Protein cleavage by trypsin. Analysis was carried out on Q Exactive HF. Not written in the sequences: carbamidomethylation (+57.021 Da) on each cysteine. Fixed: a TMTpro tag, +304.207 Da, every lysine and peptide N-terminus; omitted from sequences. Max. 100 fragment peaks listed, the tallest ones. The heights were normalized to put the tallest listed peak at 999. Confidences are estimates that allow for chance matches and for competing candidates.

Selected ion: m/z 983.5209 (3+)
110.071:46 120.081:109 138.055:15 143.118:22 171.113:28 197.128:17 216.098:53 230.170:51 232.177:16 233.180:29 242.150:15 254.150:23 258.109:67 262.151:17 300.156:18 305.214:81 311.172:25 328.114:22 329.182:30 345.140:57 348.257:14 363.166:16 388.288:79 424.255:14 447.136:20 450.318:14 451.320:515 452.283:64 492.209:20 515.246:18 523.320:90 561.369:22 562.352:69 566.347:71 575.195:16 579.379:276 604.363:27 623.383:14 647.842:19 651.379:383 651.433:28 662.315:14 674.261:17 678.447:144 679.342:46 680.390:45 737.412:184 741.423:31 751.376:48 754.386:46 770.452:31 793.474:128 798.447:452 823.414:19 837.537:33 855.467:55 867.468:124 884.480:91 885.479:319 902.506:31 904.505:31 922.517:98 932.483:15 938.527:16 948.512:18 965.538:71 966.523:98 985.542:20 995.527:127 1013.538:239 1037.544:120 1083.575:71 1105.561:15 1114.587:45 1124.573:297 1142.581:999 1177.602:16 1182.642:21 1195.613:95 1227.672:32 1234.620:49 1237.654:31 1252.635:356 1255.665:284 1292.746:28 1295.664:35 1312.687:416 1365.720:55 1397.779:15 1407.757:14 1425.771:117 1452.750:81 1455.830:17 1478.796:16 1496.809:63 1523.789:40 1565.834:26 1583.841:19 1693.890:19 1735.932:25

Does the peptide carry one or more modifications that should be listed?
None.

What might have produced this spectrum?
#1 FAQFSQEIGLASLGASDEDVQK (99%)

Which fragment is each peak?
b7 (1142.581), y1 (451.320), b4 (798.447), b9 (1312.687), b3 (651.379), y9 (1252.635), b5 (885.479), y7 (1124.573), b8 (1255.665), y2 (579.379), b6 (1013.538), y3 (678.447), y4 (793.474), b6-H2O (995.527), b5-H2O (867.468), y6 (1037.544), b10 (1425.771), F immonium (120.081), y5 (922.517), y8 (1195.613), b2 (523.320), y11 (1452.750), tag ion (305.214), y2-NH3 (562.352), internal QE (258.109), b1 (452.283), b11 (1496.809), internal SQE (345.140), y10 (1365.720), internal SQ (216.098), y9-H2O (1234.620), a7 (1114.587), y12 (1523.789), b9-NH3 (1295.664), a8 (1227.672), a4 (770.452), b8-H2O (1237.654), y5-H2O (904.505), internal GLAS (329.182), internal IG (171.113), b12-H2O (1565.834), b14-H2O (1735.932), internal IG-CO (143.118), y2-H2O (561.369), internal SDED (447.136), internal FSQE (492.209), a6 (985.542), b12 (1583.841), y14 (1693.890), internal EIG (300.156), y8-H2O (1177.602), b11-H2O (1478.796), internal QFS (363.166), a10 (1397.779), internal GLA (242.150), a3 (623.383), b10-H2O (1407.757)

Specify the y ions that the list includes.
y1, y2, y3, y4, y5, y6, y7, y8, y9, y10, y11, y12 and y14.